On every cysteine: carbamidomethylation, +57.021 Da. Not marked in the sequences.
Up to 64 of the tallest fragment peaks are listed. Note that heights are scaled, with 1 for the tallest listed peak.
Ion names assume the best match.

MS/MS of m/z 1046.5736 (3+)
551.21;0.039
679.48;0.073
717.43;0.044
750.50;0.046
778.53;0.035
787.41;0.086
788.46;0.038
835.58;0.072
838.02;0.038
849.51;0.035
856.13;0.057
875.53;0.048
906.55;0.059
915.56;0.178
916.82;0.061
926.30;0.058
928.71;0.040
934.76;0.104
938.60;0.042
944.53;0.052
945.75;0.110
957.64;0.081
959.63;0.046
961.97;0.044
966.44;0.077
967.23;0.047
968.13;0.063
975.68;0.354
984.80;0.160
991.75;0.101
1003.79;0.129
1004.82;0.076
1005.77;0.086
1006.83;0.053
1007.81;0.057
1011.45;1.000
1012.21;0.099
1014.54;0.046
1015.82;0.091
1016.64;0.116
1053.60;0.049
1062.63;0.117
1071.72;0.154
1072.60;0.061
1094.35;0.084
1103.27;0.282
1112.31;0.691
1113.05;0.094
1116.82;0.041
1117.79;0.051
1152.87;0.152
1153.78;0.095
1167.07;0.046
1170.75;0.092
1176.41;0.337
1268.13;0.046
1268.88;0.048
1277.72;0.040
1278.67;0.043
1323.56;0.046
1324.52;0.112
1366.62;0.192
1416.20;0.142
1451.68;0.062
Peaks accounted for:
y8: 787.41
y9 +K: 915.56
y10 +V: 1014.54
y11 +G: 1071.72
y12 +V: 1170.75
b6: 717.43
b16²⁺: 856.13
b19²⁺ +GTV: 984.80
b21²⁺ +VG: 1062.63
b22²⁺ +V: 1112.31
b23²⁺ +K: 1176.41
b27²⁺: 1366.62
b28²⁺ +V: 1416.20
b30³⁺ +AA: 991.75
b19-H2O²⁺: 975.68
b22-H2O²⁺: 1103.27
y8 M+1: 788.46
y11 M+1: 1072.60
Suggested sequence: HYVTTDPNPTASISILGTVVGVKPSPVVAAF
Confidence: firm
Mods: none | Theoretical neutral mass: 3136.6809 Da | Mass error: +5.8 ppm | Explained intensity: 44% | Bond coverage: 10 of 30 | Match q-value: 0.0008 | Specificity: one end was not made by the enzyme | Order not shown by the fragments: H1-D6, P7-L16, G17-V19, P24-V27

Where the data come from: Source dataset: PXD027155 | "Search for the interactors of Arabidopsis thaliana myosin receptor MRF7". Sample species: Arabidopsis thaliana. Experimental condition: strain: Col-0; material: whole seedlings; genotype: overexpression of GFP-ΔMRF7 (lacking DUF593); treatment: GFP-Trap pull-down; time: 2 weeks; medium: half-strength MS agar; extract: GFP-Trap co-immunoprecipitate, in-gel trypsin digest. The protein sample was treated with trypsin for digestion. Fragmentation was carried out by CID, with LTQ Orbitrap Velos as the instrument. Low-resolution MS/MS; allow 0.5 m/z on fragment masses.